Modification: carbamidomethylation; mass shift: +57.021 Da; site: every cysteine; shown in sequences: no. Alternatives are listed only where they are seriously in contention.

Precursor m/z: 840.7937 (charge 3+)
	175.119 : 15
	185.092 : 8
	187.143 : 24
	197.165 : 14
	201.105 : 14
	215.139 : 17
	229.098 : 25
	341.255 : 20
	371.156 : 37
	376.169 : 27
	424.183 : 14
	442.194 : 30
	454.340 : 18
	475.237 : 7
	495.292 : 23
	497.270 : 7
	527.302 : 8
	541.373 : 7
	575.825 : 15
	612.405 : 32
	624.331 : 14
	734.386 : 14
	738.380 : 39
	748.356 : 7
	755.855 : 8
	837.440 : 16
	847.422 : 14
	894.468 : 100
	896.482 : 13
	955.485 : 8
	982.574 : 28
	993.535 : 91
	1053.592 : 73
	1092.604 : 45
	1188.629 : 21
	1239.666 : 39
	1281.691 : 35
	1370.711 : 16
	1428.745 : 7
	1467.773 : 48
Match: KVIISAPSADAPMFVVGVNEGKYK
Est. probability: 99%
Modifications: none; Chemical formula: C115H186N28O33S; Calculated monoisotopic mass: 2519.3458 Da; Share of listed intensity explained: 84%; Bonds covered: 15 of 23; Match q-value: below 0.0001; Source protein: Glyceraldehyde-3-phosphate dehydrogenase (DPMN_123012, A0A9D4GTI0); Protein's organism: Dreissena polymorpha; Measured neutral mass: 2519.359 Da; Order not fixed by the main ion series: K1-I3, P7-D10, G21-K24
Marked peaks:
y8	894.468
y9	993.535
b11	1053.592
y13	1467.773
y10	1092.604
y11	1239.666
y6	738.380
int PSAD	371.156
b13	1281.691
b6	612.405
int PSADA	442.194
b10	982.574
int PMF	376.169
int PM	229.098
y4	495.292
b3	341.255
b4	454.340
y7	837.440
y12	1370.711
b12++	575.825
y13++	734.386
y5	624.331
int PM-CO	201.105
b11++	527.302
int PS	185.092
int PMFV	475.237
b5	541.373
y9++	497.270
b14	1428.745

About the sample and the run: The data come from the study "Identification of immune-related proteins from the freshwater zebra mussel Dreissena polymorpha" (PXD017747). This sample is of Dreissena polymorpha origin. Protease used: trypsin. Data were collected on Q Exactive HF.